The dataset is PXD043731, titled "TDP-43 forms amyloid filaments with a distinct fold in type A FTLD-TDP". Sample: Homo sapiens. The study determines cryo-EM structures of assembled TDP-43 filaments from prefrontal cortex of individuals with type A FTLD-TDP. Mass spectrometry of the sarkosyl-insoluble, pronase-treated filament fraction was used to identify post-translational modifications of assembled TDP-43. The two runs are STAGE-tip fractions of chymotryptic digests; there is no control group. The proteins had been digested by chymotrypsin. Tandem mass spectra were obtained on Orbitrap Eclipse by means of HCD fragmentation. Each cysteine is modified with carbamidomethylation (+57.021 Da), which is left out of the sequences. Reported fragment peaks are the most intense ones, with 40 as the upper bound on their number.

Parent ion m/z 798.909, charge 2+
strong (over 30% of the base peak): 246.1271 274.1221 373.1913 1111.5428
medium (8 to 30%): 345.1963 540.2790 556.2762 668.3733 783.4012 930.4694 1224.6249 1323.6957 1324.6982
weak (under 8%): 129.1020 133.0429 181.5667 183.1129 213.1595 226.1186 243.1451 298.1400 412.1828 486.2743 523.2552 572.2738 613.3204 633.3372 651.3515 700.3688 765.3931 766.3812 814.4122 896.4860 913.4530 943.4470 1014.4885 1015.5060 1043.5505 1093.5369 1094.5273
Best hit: CIVLPAENKKDFY
Reliability: very high
Calculated monoisotopic mass: 1595.8018 Da; Explained intensity: 87%; Cleavages seen: 8 of 12; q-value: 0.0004; Protein match: Lon protease homolog, mitochondrial (LONP1, P36776); Protein positions: 909-921; Protein's organism: Homo sapiens; Precursor neutral mass: 1595.803 Da; Peptide ends: one end was not made by the enzyme
Annotation: 572.2738 -> y4 | 700.3688 -> y5 | 814.4122 -> y6 | 943.4470 -> y7 | 1014.4885 -> y8 | 1111.5428 -> y9 | 556.2762 -> y9^2 | 1224.6249 -> y10 | 1323.6957 -> y11 | 274.1221 -> b2 | 373.1913 -> b3 | 486.2743 -> b4 | 783.4012 -> b7 | 1093.5369 -> y9-18 | 1094.5273 -> y9-17 | 765.3931 -> b7-18 | 133.0429 -> a1 | 246.1271 -> a2 | 345.1963 -> a3 | 213.1595 -> IV internal | 243.1451 -> NK internal | 298.1400 -> PAE internal | 412.1828 -> PAEN internal | 540.2790 -> PAENK internal | 668.3733 -> PAENKK internal | 1324.6982 -> y11+i